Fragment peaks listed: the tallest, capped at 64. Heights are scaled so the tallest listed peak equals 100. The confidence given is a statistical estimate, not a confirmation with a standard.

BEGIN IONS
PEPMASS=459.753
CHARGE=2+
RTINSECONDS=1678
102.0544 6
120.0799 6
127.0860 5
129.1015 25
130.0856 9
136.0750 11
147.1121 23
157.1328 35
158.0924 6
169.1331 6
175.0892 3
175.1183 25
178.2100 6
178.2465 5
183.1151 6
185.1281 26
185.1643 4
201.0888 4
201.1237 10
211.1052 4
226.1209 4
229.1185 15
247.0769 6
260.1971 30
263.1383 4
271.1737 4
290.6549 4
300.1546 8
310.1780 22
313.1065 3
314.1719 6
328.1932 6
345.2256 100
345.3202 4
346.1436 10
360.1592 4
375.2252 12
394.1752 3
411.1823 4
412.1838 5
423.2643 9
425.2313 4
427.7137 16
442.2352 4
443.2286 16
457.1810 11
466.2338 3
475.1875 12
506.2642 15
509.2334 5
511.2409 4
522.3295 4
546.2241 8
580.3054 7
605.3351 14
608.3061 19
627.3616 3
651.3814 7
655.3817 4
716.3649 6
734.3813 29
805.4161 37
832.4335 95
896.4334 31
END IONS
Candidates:
  LAEVMDIK	almost certain, 99%
Calculated mass: 917.4892 Da; Intensity explained: 36%; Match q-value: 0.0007; Observed mass: 917.491 Da
Assignments: 102.0544 is immonium E | 129.1015 is y1-H2O | 130.0856 is y1-NH3 | 147.1121 is y1 | 157.1328 is a2 | 185.1281 is b2 | 260.1971 is y2 | 300.1546 is int(AEV) | 314.1719 is b3 | 346.1436 is int(VMD) | 360.1592 is int(EVM) | 375.2252 is y3 | 475.1875 is int(EVMD) | 506.2642 is y4 | 605.3351 is y5 | 716.3649 is y6-H2O | 734.3813 is y6 | 805.4161 is y7

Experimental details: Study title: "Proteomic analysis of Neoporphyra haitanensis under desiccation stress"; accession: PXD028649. Origin (species): Pyropia haitanensis. Digestion of the proteins employed trypsin. The peptide ions were fragmented by HCD; the mass spectrometer was Orbitrap Fusion Lumos.